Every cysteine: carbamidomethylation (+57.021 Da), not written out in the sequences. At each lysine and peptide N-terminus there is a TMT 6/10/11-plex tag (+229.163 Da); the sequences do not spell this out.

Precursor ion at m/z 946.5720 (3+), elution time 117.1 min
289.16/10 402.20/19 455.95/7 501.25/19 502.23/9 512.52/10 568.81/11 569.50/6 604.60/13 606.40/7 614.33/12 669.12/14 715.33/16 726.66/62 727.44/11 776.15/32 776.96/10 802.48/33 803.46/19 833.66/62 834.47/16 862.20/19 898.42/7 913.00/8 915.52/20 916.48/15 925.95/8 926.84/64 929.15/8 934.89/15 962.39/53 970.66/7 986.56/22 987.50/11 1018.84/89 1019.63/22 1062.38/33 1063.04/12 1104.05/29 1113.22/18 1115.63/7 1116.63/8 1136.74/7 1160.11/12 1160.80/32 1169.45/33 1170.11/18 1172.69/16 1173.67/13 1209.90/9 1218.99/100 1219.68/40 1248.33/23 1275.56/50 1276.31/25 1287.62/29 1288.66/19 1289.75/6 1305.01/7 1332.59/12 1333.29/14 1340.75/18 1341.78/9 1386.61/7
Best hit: no reliable match

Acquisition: Source organism: Homo sapiens. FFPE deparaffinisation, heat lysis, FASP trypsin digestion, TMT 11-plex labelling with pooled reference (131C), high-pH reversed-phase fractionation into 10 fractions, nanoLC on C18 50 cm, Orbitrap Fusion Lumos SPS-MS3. Protease used: trypsin. Mass spectrometer Orbitrap Fusion Lumos, fragmentation CID. Fragment tolerance: 0.5 m/z.